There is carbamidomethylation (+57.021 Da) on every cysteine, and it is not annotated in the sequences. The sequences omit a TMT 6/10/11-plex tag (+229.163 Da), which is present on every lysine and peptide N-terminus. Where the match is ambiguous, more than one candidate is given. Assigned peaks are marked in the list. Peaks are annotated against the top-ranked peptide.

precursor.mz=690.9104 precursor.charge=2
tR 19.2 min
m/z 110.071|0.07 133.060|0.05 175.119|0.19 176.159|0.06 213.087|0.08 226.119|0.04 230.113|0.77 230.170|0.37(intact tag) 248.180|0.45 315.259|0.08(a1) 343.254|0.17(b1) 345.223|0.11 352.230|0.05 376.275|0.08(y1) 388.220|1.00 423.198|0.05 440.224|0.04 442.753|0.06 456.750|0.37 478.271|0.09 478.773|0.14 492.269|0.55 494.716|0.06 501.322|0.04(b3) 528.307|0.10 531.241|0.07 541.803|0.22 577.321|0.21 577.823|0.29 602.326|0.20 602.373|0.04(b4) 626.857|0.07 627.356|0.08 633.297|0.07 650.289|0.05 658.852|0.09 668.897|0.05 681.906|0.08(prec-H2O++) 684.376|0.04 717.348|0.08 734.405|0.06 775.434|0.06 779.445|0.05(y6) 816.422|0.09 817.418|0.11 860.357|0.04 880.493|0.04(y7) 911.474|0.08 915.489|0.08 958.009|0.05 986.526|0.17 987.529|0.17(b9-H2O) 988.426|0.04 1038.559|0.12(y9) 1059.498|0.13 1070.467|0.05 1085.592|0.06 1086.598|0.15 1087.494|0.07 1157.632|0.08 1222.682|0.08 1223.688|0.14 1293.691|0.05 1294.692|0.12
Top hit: ISATGASTSK, fairly confident, 90%
PTMs: only the fixed ones | Calculated monoisotopic mass: 1379.8026 Da | Precursor mass error: +2.6 ppm | Share of listed intensity explained: 14% | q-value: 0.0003 | Neutral mass: 1379.806 Da | Stretches of unproven order: S2-A3, G5-S9

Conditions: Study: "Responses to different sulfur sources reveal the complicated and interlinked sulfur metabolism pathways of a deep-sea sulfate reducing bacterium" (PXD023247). The sample comes from Oceanidesulfovibrio marinus. Experimental condition: run type: fraction series; strain: CS1; material: cells. The protein sample was treated with trypsin for digestion. Spectra were recorded on Q Exactive Plus using HCD fragmentation.